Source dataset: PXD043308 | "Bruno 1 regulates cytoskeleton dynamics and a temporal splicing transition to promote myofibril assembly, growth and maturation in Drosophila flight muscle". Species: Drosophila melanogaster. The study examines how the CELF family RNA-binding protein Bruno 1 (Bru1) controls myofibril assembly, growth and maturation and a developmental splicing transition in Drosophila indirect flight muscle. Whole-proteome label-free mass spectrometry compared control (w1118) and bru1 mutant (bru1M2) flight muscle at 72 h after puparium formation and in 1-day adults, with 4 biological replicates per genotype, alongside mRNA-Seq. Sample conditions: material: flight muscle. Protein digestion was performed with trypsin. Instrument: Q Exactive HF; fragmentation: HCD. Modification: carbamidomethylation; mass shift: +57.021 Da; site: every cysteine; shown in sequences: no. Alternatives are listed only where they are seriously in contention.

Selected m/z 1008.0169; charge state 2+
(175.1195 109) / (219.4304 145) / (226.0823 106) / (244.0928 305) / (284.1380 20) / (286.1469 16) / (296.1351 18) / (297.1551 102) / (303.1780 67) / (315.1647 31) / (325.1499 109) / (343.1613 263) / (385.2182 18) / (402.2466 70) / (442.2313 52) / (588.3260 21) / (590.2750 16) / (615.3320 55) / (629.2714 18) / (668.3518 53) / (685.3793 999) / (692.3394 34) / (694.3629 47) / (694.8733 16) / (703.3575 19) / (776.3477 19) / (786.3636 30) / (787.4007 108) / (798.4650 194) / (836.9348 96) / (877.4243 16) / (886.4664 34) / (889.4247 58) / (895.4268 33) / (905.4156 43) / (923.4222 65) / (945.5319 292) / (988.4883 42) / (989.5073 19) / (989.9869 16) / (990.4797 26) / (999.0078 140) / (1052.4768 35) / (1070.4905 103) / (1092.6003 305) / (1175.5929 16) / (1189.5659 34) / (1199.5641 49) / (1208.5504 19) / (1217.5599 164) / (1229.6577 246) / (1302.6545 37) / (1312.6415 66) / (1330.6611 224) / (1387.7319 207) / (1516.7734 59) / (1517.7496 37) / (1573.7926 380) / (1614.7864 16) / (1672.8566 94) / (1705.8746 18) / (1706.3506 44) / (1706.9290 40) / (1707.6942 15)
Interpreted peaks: 175.12 is y1; 226.08 is b2-H2O; 244.09 is b2; 284.14 is PW internal; 296.14 is GTH internal; 303.18 is y2; 315.16 is a3; 325.15 is b3-H2O; 343.16 is b3; 385.22 is y3-NH3; 402.25 is y3; 442.23 is b4; 588.33 is y4; 615.33 is y9++; 668.35 is y5-NH3; 685.38 is y5; 694.36 is y11++; 786.36 is b8; 787.40 is y13++; 798.47 is y6; 836.93 is y14++; 886.47 is y15++; 895.43 is a9; 905.42 is b9-H2O; 923.42 is b9; 945.53 is y7; 999.01 is precursor-H2O++; 1052.48 is b10-H2O; 1070.49 is b10; 1092.60 is y8; 1189.57 is a11; 1217.56 is b11; 1229.66 is y9; 1312.64 is b12-H2O; 1387.73 is y11; 1516.77 is y12; 1573.79 is y13; 1672.86 is y14
Candidate sequences:
  ENVVGEGTHFFIPWVQR: 99%
Mods: none
Monoisotopic mass: 2014.0061 Da
Precursor error: +6.5 ppm
Backbone bonds with an ion: 14 of 16
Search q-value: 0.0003
Measured neutral mass: 2014.019 Da
Order not fixed by the main ion series: E1-N2, G7-T8